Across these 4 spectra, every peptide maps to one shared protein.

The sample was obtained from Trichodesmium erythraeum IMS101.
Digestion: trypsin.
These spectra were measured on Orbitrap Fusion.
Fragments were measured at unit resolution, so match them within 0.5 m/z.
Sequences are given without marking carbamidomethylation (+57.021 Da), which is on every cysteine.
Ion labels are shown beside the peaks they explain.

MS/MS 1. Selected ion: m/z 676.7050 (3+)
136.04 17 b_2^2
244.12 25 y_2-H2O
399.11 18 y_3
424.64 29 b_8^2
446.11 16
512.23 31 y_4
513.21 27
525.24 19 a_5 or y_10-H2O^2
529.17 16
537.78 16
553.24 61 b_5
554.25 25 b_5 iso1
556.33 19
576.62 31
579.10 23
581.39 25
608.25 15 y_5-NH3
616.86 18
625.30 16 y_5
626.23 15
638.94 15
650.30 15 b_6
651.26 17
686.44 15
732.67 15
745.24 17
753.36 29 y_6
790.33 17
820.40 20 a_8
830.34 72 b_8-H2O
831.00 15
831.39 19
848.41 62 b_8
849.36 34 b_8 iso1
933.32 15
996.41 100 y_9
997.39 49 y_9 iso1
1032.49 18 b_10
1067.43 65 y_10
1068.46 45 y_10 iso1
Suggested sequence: LRPGEPPTIAGGEQLLHSR (confidence 0.99)

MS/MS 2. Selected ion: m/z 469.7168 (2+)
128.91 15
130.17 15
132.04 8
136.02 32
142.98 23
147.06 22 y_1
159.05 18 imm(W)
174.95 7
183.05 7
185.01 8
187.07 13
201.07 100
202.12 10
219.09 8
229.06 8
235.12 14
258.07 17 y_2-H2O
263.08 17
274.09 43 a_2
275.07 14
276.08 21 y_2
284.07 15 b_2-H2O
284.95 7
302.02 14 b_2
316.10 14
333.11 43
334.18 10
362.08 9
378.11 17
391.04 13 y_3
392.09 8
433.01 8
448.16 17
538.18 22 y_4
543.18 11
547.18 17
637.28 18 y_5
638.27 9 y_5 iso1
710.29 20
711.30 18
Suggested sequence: DWVFDEK (confidence 0.99)

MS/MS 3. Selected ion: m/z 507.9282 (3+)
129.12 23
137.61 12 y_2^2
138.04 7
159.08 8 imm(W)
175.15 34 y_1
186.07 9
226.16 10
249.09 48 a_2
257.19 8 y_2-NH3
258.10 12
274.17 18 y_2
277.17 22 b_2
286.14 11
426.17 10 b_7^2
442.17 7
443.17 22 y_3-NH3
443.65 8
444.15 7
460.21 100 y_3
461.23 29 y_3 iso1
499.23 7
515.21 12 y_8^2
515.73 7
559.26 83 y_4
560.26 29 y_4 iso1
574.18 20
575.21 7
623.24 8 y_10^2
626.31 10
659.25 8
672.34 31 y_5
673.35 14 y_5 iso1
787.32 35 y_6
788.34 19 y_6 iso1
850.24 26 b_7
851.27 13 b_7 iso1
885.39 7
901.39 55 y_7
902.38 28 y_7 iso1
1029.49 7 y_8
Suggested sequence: FETDKNDLVWVR (confidence 0.99)

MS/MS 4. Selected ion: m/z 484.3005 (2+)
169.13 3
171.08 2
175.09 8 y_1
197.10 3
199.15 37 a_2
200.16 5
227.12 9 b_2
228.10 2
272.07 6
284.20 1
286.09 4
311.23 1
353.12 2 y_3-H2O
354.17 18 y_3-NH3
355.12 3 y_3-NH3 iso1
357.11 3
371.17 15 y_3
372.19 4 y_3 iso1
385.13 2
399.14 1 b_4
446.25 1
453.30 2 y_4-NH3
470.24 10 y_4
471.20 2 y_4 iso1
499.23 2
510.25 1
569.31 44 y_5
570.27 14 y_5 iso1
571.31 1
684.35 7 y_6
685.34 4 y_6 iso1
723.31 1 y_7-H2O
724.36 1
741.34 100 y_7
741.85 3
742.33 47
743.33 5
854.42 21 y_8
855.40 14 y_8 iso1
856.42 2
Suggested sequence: ILGDVVPVR (confidence 0.99)

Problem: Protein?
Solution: DNA-directed RNA polymerase subunit beta (rpoB, Q110H1).

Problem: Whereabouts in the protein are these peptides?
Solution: FETDKNDLVWVR (167-178), LRPGEPPTIAGGEQLLHSR (234-252), ILGDVVPVR (495-503), DWVFDEK (919-925).

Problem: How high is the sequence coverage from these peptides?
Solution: The covered part amounts to 47 of 1102 residues (4%).